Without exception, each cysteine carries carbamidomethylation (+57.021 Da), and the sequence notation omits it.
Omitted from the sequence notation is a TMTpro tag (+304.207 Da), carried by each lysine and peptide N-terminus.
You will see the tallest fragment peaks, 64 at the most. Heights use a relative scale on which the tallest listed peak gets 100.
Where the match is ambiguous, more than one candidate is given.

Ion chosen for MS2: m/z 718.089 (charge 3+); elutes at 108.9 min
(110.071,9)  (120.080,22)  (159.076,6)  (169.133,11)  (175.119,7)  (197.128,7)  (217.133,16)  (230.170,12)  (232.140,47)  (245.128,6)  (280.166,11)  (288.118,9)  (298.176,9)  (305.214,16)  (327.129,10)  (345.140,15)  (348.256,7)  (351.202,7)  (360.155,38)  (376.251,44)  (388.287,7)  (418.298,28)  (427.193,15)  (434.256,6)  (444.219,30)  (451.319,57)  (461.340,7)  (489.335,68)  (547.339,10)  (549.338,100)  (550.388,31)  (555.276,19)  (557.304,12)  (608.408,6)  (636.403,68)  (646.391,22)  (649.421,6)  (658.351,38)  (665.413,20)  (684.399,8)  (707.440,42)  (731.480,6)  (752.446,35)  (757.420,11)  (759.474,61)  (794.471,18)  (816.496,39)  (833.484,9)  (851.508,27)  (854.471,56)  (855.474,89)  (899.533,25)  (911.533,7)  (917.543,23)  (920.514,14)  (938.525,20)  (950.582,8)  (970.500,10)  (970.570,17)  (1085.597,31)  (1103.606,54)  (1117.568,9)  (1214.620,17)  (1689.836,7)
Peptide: LMPLGTADVVVSDVK [99%]
Modifications: only the fixed ones
Share of listed intensity explained: 43%
From protein: Multivesicular body subunit 12A (Mvb12a, Q78HU3)
Species: Mus musculus
Labelled peaks: 451.319: y1, 550.388: y2, 665.413: y3, 752.446: y4, 851.508: y5, 950.582: y6, 418.298: b1, 549.338: b2, 646.391: b3, 759.474: b4, 816.496: b5, 917.543: b6, 1103.606: b8, 899.533: b6-H2O, 970.570: b7-H2O, 1085.597: b8-H2O, 731.480: a4, 288.118: int. TAD, 345.140: int. GTAD, 555.276: int. PLGTAD, 305.214: cleaved tag
Likely co-fragmented peptide: AIFASGSPFDPVTLPDGR (3+, m/z 717.72): 175.119: y1, 232.140: y2, 444.219: y4, 489.335: b2, 557.304: y5, 636.403: b3, 658.351: y6, 707.440: b4, 757.420: y7, 794.471: b5, 854.471: y8, 938.525: b7

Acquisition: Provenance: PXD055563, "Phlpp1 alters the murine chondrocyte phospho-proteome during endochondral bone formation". Sample species: Mus musculus. The protease here was trypsin. Measured on Orbitrap Fusion Lumos.